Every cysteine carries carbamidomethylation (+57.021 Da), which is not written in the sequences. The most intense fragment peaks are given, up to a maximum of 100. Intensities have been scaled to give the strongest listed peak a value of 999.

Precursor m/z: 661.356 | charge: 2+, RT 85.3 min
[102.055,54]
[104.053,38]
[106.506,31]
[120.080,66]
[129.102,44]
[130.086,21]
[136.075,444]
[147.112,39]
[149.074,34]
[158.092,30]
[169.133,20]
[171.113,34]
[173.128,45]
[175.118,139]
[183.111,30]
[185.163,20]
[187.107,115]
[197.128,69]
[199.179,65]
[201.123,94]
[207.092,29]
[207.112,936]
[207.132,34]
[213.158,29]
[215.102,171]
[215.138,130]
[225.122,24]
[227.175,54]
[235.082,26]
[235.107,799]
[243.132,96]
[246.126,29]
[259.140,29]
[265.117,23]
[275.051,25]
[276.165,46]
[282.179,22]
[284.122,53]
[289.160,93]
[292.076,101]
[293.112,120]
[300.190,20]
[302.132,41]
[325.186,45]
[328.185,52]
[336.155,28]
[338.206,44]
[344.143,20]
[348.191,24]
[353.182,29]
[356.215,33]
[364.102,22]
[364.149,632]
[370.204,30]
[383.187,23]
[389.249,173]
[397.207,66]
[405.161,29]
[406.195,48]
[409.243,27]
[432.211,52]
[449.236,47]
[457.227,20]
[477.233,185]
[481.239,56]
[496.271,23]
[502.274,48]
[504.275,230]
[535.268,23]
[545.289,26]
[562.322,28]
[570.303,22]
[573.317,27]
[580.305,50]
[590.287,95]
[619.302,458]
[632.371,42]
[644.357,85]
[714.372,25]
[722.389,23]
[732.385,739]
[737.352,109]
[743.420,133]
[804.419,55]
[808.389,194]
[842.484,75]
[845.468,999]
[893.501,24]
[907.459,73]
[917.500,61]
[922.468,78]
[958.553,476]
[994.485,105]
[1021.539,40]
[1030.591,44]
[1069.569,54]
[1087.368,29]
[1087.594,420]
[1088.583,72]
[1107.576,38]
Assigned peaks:
mz,ion
845.468,y7
207.112,a2
235.107,b2
732.385,y6
364.149,b3
958.553,y8
619.302,y5
136.075,Y immonium
1087.594,y9
504.275,y4
477.233,b4
389.249,y3
175.118,y1
215.138,int. LT
293.112,int. YE
243.132,int. EI
197.128,int. LT-H2O
199.179,int. IL-CO
227.175,int. IL
102.055,E immonium
406.195,int. YEI
449.236,a4
276.165,y2
338.206,int. EIL-H2O
356.215,int. EIL
158.092,y1-NH3
259.140,y2-NH3
336.155,a3
714.372,y6-H2O
225.122,int. EI-H2O
265.117,int. YE-CO
457.227,int. LIDD
344.143,int. IDD
Ranked matches:
1) AYEILIDDLTR (confidence 99%)
Calculated mass: 1320.6925 Da; Intensity explained: 69%

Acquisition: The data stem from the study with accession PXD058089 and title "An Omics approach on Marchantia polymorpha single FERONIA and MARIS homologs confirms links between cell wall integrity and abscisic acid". The material is from Marchantia polymorpha. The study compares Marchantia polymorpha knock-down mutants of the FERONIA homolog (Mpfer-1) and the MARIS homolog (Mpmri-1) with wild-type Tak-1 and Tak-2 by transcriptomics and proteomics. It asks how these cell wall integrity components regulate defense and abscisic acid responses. Sample conditions: run type: fraction series; material: thallus with rhizoids; pooled conditions: Tak-1, Tak-2, Mpfer-1, Mpmri-1; extract: strong cation exchange fractionation; fraction: SCX fraction 6. The digestion used trypsin. Precursors were fragmented using HCD; instrument: Q Exactive Plus.